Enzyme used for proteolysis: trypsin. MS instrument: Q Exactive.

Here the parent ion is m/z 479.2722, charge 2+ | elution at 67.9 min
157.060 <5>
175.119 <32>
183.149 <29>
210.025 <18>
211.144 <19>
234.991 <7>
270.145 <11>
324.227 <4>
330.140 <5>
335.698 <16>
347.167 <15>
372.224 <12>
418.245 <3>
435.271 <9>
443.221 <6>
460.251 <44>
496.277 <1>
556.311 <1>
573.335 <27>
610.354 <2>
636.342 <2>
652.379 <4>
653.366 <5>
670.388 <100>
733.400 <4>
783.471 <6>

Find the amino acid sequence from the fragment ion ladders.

The precursor appears at m/z 479.2722 with charge 2+; its neutral mass is 956.530 Da.

The y ladder begins at 19.018 (water plus a proton) and is read from the C-terminus:
y1 175.119: +156.101 = R
y3 347.167: +172.048 = possibly D + G
y4 460.251: +113.084 = L/I
y5 573.335: +113.084 = L/I
y6 670.388: +97.053 = P
y7 783.471: +113.083 = L/I
Going from the last y ion to the whole peptide (MH+): 174.07 = maybe S + S

So far the sequence reads [174.07]LPLL[172.048]R, with masses in place of the unread parts. Each L may be isoleucine.

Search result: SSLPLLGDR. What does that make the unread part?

- SS: calculated 174.064, observed 174.07
- GD: calculated 172.048, observed 172.048
Whole peptide: calculated 956.529 Da, measured 956.530.

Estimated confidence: firm
Identified fragments: 157.060 (b2-18), 175.119 (y1), 183.149 (internal-LP-28), 211.144 (internal-LP), 270.145 (b3-18), 324.227 (internal-LPL), 330.140 (y3-17), 335.698 (y6(2+)), 347.167 (y3), 443.221 (y4-17), 460.251 (y4), 496.277 (internal-PLLGD), 556.311 (y5-17), 573.335 (y5), 652.379 (y6-18), 653.366 (y6-17), 670.388 (y6), 783.471 (y7)